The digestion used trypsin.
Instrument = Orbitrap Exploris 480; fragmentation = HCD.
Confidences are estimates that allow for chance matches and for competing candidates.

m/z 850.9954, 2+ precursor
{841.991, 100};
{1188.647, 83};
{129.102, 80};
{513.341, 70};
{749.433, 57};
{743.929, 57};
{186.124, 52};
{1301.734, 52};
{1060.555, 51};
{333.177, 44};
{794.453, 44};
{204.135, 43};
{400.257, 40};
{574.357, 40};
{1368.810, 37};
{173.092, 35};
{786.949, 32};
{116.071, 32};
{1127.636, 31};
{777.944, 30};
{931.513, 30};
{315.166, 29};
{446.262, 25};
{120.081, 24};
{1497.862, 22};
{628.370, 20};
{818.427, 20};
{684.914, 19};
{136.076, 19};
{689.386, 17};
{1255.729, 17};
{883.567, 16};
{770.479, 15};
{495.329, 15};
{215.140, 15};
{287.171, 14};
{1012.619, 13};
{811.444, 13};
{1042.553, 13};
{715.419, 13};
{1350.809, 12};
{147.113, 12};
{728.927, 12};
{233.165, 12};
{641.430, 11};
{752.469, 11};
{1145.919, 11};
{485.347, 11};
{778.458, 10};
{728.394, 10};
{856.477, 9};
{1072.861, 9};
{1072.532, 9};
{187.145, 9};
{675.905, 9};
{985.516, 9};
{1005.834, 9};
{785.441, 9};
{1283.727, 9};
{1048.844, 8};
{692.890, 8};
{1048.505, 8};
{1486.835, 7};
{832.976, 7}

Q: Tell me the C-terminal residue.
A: Lysine (K).

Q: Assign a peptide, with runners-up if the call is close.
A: ITGKIKEIEDKIEGK, 0.99

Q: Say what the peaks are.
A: y1-18 (129.102); y1 (147.113); y2-18 (186.124); a2 (187.145); y2 (204.135); b2 (215.140); int(TGK) (287.171); y3-18 (315.166); y3 (333.177); b4 (400.257); y4 (446.262); a5 (485.347); b5-18 (495.329); b5 (513.341); y5 (574.357); b11^2+ (628.370); b6 (641.430); b12-18^2+ (675.905); b12^2+ (684.914); y6 (689.386); y12^2+ (715.419); y13^2+ (743.929); b13^2+ (749.433); b7-18 (752.469); b7 (770.479); b14^2+ (777.944); y14-18^2+ (785.441); y14^2+ (794.453); y7 (818.427); p-18^2+ (841.991); b8 (883.567); y8 (931.513); y9-18 (1042.553); y9 (1060.555); b10 (1127.636); y10 (1188.647); b11 (1255.729); y11-18 (1283.727); y11 (1301.734); b12-18 (1350.809); b12 (1368.810); b13 (1497.862)

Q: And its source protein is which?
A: DUF22 domain-containing protein (MMP1047, Q6LYE4, Methanococcus maripaludis), residues 4 to 18.

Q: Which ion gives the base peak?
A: Peak m/z 841.991 -> p-18^2+: the whole peptide after loss of water.